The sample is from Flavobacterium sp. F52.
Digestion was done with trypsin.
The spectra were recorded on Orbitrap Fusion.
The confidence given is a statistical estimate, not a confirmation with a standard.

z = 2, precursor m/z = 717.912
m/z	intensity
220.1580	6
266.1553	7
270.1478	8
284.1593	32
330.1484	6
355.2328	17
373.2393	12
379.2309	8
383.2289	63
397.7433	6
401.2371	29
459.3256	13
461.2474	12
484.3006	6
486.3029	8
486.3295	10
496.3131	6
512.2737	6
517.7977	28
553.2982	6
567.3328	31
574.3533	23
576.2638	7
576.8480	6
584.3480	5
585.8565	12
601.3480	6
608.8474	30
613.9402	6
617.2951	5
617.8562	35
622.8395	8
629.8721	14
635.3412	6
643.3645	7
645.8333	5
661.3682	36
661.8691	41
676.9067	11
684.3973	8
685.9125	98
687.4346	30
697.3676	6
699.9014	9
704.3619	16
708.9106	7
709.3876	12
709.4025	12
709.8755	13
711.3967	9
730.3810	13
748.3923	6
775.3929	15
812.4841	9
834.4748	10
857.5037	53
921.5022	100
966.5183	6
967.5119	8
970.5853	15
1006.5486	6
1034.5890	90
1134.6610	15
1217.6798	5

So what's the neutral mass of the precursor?
Subtract 1.00728 from the m/z and multiply the result by 2: 1433.809 Da.

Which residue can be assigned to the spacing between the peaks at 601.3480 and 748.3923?
A difference of 147.0443 is observed; it matches methionine (M) with oxidation, residue mass 147.0354.

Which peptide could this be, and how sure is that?
LSTVISM(+15.99)IDKLAK - 0.99

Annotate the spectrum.
284.1593	b3-H2O
383.2289	b4-H2O
401.2371	b4
459.3256	y4
496.3131	b5-H2O
517.7977	y9²⁺
567.3328	y10²⁺
574.3533	y5
585.8565	y11-CH4SO²⁺
601.3480	b6
608.8474	y11-H2O²⁺
617.8562	y11²⁺
661.3682	y12²⁺
661.8691	y12²⁺+i
685.9125	p-CH4SO²⁺
687.4346	y6
708.9106	p-H2O²⁺
709.4025	p-NH3²⁺
730.3810	b7-H2O
748.3923	b7
834.4748	y7
857.5037	y8-CH4SO
921.5022	y8
970.5853	y9-CH4SO
1034.5890	y9
1217.6798	b11

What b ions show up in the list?
b4, b6, b7 and b11.